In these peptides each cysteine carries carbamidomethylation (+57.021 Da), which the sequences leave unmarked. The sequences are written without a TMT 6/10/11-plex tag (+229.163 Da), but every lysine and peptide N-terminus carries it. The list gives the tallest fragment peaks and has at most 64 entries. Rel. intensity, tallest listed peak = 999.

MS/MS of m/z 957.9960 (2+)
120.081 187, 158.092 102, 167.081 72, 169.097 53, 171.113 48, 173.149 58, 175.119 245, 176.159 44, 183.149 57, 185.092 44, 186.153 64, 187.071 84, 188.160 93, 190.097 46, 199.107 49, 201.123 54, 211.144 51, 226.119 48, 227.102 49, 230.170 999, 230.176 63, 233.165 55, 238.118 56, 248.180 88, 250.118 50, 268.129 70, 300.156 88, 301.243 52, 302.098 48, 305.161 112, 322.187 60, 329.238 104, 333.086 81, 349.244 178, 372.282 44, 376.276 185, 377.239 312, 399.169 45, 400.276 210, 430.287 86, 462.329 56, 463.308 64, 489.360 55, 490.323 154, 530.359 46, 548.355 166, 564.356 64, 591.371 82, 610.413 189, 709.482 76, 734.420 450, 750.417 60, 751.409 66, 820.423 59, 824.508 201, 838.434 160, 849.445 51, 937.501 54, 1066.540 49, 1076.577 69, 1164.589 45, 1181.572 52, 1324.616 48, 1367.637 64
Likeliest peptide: FLTCSVEDGELIFR
Match probability: 99%
Other candidates: nothing close
Modifications: only the fixed ones
Monoisotopic mass: 1913.9760 Da
Mass error: +0.8 ppm
Intensity explained: 57%
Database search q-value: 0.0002
Source protein: Phytanoyl-CoA hydroxylase-interacting protein (Phyhip, Q568Z9)
Residues: 264-277
Organism: Rattus norvegicus
Precursor neutral mass: 1913.977 Da
Peak identities: {"Imm-F": 120.081, "y(1)-NH3": 158.092, "y(1)": 175.119, "int GE": 187.071, "intact tag": 230.170, "int GEL": 300.156, "int EDG": 302.098, "y(2)-NH3": 305.161, "y(2)": 322.187, "a(1)": 349.244, "b(1)": 377.239, "a(2)": 462.329, "b(2)": 490.323, "y(4)": 548.355, "b(3)": 591.371, "y(6)": 734.420, "b(5)-H2O": 820.423, "b(5)": 838.434, "y(7)": 849.445, "b(6)": 937.501, "b(7)": 1066.540, "y(10)": 1164.589, "b(8)": 1181.572, "y(11)": 1324.616, "b(10)": 1367.637}

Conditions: Organism of origin: Rattus norvegicus. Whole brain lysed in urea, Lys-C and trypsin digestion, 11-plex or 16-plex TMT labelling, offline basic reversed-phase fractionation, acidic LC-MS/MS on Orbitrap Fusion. The sample: material: whole brain. Proteins were digested with trypsin. Instrument: Orbitrap Fusion; fragmentation: HCD.